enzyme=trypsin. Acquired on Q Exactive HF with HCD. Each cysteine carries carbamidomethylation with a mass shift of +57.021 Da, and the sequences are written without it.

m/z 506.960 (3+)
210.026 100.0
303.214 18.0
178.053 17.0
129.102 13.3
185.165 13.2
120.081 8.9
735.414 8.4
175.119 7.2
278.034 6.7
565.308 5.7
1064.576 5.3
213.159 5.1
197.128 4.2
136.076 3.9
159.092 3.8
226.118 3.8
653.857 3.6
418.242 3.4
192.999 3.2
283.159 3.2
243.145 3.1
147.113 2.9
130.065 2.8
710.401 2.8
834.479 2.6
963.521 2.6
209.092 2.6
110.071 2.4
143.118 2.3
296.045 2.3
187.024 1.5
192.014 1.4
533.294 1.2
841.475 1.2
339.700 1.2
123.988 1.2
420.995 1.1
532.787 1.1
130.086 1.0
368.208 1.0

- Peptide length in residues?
  Residues: 13.

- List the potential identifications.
  VLNKTEVGLFDKR
How sure: 0.99
Runners-up: -

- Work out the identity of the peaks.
  175.12: y1, 303.21: y2, 418.24: y3, 565.31: y4, 283.16: y4^2+, 339.70: y5^2+, 735.41: y6, 368.21: y6^2+, 834.48: y7, 963.52: y8, 1064.58: y9, 532.79: y9^2+, 653.86: y11^2+, 710.40: y12^2+, 213.16: b2, 841.48: b8, 185.17: a2, 120.08: Imm-F, 533.29: y9^2+ iso1